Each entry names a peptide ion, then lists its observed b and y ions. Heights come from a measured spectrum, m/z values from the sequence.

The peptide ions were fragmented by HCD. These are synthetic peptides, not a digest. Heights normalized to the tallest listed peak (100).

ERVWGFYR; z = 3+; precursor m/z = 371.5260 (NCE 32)
175.119	100	y1
243.129	10	y3²⁺
286.151	51	b2
286.153	51	b4²⁺
338.182	78	y2
385.219	18	b3
485.251	33	y3
492.264	7	y7²⁺
542.272	82	y4
571.299	5	b4
628.320	18	b5

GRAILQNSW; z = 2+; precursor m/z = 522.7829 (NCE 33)
205.097	66	y1
214.130	7	b2
256.171	4	b5²⁺
285.167	8	b3
292.129	46	y2
320.200	7	b6²⁺
377.222	7	b7²⁺
398.251	44	b4
406.172	4	y3
420.738	13	b8²⁺
511.335	75	b5
534.231	2	y4
639.394	100	b6
647.315	1	y5
753.437	79	b7
840.469	72	b8

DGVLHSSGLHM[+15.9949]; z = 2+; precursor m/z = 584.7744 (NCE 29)
166.053	81	y1
173.056	5	b2
272.124	100	b3
303.112	52	y2
385.208	12	b4
392.674	81	y7²⁺
416.196	4	y3
449.216	73	y8²⁺
473.218	10	y4
498.750	9	y9²⁺
502.251	86	b10²⁺
522.267	43	b5
527.261	67	y10²⁺
560.250	23	y5
609.299	15	b6
647.282	86	y6
696.331	5	b7
753.353	11	b8
784.341	79	y7
866.437	61	b9
897.425	26	y8
1003.496	16	b10

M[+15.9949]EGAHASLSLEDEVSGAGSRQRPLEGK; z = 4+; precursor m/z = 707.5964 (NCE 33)
147.113	12	y1
204.134	6	y2
271.605	4	b5²⁺
277.085	6	b2
350.640	6	b7²⁺
407.182	4	b8²⁺
450.698	17	b9²⁺
542.203	4	b5
543.314	5	y5
571.761	5	b11²⁺
613.240	7	b6
628.347	21	y12²⁺
629.274	8	b12²⁺
643.333	9	y18³⁺
671.863	86	y13²⁺
693.796	6	b13²⁺
700.272	7	b7
721.397	63	y14²⁺
785.918	50	y15²⁺
813.356	18	b8
843.432	100	y16²⁺
900.388	29	b9
907.953	80	y17²⁺
964.495	21	y18²⁺
1008.011	15	y19²⁺
1013.472	9	b10
1064.553	7	y20²⁺
1108.069	5	y21²⁺
1142.515	6	b11

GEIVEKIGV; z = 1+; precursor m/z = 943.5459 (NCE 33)
187.071	23	b2
288.192	3	y3
300.155	100	b3
399.224	40	b4
416.287	26	y4
528.266	26	b5
545.329	10	y5
644.398	3	y6
656.361	6	b6
769.445	60	b7
826.467	8	b8

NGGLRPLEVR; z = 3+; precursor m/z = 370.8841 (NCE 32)
172.072	5	b2
175.119	64	y1
274.187	100	y2
307.187	18	y5²⁺
385.238	40	y6²⁺
403.230	56	y3
441.780	40	y7²⁺
470.290	24	y8²⁺
498.801	52	y9²⁺
516.314	23	y4
613.367	53	y5

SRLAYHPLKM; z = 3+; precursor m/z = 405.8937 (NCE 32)
150.058	25	y1
244.140	9	b2
244.649	12	y4²⁺
278.153	30	y2
364.696	29	b6²⁺
391.237	14	y3
413.222	3	b7²⁺
428.262	29	b4
488.290	17	y4
591.325	100	b5
625.349	3	y5
728.384	58	b6

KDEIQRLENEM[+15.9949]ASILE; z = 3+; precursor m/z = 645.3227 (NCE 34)
148.060	100	y1
244.129	3	b2
261.145	68	y2
373.172	4	b3
442.253	3	b7²⁺
486.256	4	b4
506.775	4	b8²⁺
563.796	11	b9²⁺
614.314	5	b5
628.318	27	b10²⁺
701.835	37	b11²⁺
737.354	37	b12²⁺
780.870	60	b13²⁺
837.412	21	b14²⁺
1012.542	6	b8

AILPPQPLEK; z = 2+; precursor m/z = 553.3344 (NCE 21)
147.113	2	y1
185.128	39	b2
276.155	1	y2
298.213	35	b3
356.205	1	y6²⁺
395.265	2	b4
404.732	100	y7²⁺
461.274	59	y8²⁺
486.292	2	y4
620.377	1	b6
711.404	11	y6
808.456	98	y7
921.540	12	y8
959.556	1	b9

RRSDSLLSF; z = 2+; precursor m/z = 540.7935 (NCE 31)
166.086	56	y1
253.118	61	y2
258.138	100	b4²⁺
301.654	27	b5²⁺
358.196	50	b6²⁺
414.738	94	b7²⁺
458.254	79	b8²⁺
515.268	28	b4
715.385	15	b6
828.469	21	b7